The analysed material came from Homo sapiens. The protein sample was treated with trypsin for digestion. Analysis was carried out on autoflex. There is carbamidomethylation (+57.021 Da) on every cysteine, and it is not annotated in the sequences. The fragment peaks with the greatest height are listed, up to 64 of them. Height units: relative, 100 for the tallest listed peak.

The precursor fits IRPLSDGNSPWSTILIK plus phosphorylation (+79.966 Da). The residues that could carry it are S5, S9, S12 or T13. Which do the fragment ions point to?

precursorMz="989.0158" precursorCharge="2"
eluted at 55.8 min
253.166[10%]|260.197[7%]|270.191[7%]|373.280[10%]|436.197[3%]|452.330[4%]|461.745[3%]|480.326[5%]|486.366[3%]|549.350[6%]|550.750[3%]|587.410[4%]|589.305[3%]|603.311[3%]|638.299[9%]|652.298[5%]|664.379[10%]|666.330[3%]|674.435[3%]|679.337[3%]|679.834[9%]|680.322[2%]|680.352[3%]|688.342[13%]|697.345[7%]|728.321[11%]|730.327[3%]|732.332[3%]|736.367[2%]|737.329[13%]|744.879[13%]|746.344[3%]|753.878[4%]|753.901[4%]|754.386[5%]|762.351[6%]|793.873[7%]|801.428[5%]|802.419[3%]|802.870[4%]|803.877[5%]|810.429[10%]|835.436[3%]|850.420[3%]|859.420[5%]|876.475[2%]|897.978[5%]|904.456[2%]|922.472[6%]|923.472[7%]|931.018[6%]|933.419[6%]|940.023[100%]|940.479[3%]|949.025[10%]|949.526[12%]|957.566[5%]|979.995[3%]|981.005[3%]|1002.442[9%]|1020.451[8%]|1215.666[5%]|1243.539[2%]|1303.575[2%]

The signal assigned to b(6) at 762.351, b(8) at 933.419 and y(11) at 1215.666 is compatible with S5 and not with S9. The evidence from b(6) at 762.351, b(8) at 933.419 and b(9) at 1020.451 fits S5 and not S12. Placement on S5 fits b(6) at 762.351, b(8) at 933.419 and b(9) at 1020.451; placement on T13 does not. S5 carries the modification: IRPLS[+79.9663]DGNSPWSTILIK.

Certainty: confident, 99%
Peak annotations: y(2) at 260.197, y(3) at 373.280, y(4) at 486.366, y(5) at 587.410, y(6) at 674.435, y(8) at 957.566, y(11) at 1215.666, b(2) at 270.191, b(4) at 480.326, b(6) at 762.351, b(8) at 933.419, b(9) at 1020.451, b(11) at 1303.575, b(11)^2 at 652.298, b(13)^2 at 746.344, b(14)^2 at 802.870, b(15)^2 at 859.420, y(16)-H2O^2 at 923.472, b(2)-NH3 at 253.166, b(5)-H3PO4 at 549.350, b(6)-H3PO4 at 664.379, b(8)-H3PO4 at 835.436, b(9)-H3PO4 at 922.472, b(9)-H2O at 1002.442, b(9)-H3PO4^2 at 461.745, b(10)-NH3^2 at 550.750, b(11)-H3PO4^2 at 603.311, b(13)-H3PO4^2 at 697.345, b(13)-H2O^2 at 737.329, b(14)-H3PO4^2 at 753.878, b(14)-H2O^2 at 793.873, b(15)-H3PO4^2 at 810.429, b(15)-H2O^2 at 850.420, a(4) at 452.330, precursor-H3PO4^2 at 940.023, precursor-H2O^2 at 979.995, b(14)-H3PO4^2 13C at 754.386